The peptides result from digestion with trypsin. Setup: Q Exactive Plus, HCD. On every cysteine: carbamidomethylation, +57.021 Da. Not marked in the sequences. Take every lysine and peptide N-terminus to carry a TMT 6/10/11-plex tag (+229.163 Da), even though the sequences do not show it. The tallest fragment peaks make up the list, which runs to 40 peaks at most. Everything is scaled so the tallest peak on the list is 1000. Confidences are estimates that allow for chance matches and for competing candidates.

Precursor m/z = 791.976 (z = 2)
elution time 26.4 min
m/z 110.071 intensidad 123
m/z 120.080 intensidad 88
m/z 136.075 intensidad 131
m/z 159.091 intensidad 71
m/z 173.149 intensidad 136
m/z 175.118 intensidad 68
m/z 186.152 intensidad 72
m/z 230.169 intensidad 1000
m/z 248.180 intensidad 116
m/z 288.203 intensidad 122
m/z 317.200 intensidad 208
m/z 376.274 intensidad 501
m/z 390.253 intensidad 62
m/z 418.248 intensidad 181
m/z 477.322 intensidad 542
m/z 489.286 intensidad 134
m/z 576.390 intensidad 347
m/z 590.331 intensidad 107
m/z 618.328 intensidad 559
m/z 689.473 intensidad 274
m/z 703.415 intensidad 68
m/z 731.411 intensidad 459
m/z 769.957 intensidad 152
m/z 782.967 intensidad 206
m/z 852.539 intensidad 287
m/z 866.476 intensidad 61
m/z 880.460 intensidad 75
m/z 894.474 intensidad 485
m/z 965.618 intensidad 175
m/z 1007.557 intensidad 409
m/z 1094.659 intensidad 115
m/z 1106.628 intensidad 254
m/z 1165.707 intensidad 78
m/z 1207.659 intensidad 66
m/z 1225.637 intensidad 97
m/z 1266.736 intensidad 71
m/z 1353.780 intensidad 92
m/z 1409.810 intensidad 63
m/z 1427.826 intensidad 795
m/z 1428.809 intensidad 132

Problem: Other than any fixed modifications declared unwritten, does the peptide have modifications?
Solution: No modification to report.

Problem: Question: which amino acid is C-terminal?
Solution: Lysine, K.

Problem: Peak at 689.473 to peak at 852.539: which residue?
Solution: They sit 163.066 apart, and that matches tyrosine (Y) (residue mass 163.063).

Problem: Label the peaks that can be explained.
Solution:
376.274,y1 +K
477.322,y2 +T
576.390,y3 +V
689.473,y4 +L
852.539,y5 +Y
965.618,y6 +L
1094.659,y7 +E
1165.707,y8 +A
1266.736,y9 +T
317.200,b1 +S
418.248,b2 +T
489.286,b3 +A
618.328,b4 +E
731.411,b5 +L
894.474,b6 +Y
1007.557,b7 +L
1106.628,b8 +V
390.253,a2
590.331,a4
703.415,a5
866.476,a6
782.967,parent-18^2
136.075,imm(Y)
230.169,tag ion

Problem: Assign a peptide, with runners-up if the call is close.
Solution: STAELYLVTK
Confidence: near certain
Other contenders: none found

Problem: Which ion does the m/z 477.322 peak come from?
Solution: The signal at m/z 477.322 corresponds to y2, namely the last 2 residues (TK), charge 1+.